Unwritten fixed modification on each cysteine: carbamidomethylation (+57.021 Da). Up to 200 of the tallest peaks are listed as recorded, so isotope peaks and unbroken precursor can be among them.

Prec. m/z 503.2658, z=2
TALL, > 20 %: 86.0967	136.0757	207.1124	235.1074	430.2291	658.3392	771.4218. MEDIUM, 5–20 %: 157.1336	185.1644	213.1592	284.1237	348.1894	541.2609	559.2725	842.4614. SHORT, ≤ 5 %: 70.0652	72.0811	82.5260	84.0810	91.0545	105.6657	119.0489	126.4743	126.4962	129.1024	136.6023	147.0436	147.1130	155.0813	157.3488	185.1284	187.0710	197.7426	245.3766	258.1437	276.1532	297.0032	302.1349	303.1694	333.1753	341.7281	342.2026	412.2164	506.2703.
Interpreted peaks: y1 +K (147.1130), y2 +E (276.1532), y3 +G (333.1753), y4 +P (430.2291), y5 +E (559.2725), y6 +V (658.3392), y7 +I (771.4218), y8 +A (842.4614), b2 +YA (235.1074), b3 +I (348.1894), y1-H2O (129.1024), y2-H2O (258.1437), y4-H2O (412.2164), y5-H2O (541.2609), a2 (207.1124), internal PG (155.0813), internal AI-CO (157.1336), internal AI (185.1284), internal IV-CO (185.1644), internal GE (187.0710), internal IV (213.1592), internal EPG (284.1237), internal IVE (342.2026), immonium P (70.0652), immonium V (72.0811), immonium K-NH3 (84.0810), immonium L/I (86.0967), immonium Y (136.0757)
Top hit: YAIVEPGEK
Probability: 99%
Mods: none; Chemical formula: C46H72N10O15; Mass error: -0.8 ppm; Cleavages seen: 8 of 8; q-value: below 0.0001; Protein: Pep3/Vps18/deep orange domain-containing protein (SMACR_05357, A0A8S8ZDY3); Location: 863-871; Residues whose order the peaks leave open: none

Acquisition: The specimen is from Sordaria macrospora. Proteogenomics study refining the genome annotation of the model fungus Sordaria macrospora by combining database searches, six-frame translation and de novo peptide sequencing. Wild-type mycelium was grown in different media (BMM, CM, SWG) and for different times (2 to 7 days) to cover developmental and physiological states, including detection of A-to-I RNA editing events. Sample conditions: strain: R19027 (wild type); genotype: wild type; genome: PRJNA391581; material: mycelium; time: 7 days; medium: BMM liquid medium; method: trypsin digestion, pH 8. enzyme=trypsin.